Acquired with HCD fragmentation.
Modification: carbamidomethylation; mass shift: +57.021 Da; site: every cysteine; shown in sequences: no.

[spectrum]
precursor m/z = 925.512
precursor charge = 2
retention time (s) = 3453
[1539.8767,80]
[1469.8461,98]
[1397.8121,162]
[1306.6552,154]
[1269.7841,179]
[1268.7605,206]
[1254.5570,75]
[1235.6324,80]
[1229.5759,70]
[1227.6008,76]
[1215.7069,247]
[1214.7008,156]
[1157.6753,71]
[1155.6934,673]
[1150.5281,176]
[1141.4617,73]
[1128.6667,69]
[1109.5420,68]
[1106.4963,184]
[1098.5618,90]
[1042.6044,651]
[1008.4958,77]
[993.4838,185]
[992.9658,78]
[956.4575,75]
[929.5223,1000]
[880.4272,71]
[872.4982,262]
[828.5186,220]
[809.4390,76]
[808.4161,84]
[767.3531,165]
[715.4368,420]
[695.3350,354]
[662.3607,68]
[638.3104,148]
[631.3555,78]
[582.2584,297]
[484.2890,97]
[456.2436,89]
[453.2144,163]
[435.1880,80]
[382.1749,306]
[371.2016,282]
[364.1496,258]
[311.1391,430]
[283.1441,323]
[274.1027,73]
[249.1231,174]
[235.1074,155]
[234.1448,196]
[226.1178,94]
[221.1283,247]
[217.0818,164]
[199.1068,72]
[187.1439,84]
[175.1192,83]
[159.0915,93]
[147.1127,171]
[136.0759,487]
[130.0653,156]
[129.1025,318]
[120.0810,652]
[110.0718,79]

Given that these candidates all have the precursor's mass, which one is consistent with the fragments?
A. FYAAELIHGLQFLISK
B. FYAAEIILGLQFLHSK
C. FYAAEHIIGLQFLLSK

Option B.

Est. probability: 99%
Peak identities:
immonium H	110.0718
immonium F	120.0810
y1-H2O	129.1025
immonium Y	136.0759
y1	147.1127
y2	234.1448
internal YA	235.1074
a2	283.1441
b2	311.1391
y3	371.2016
b3	382.1749
internal YAAE	435.1880
b4	453.2144
y4	484.2890
b5	582.2584
y5	631.3555
b6	695.3350
b7	808.4161
y7	872.4982
y8	929.5223
y9	1042.6044
y10	1155.6934
y11	1268.7605
y12	1397.8121
y14	1539.8767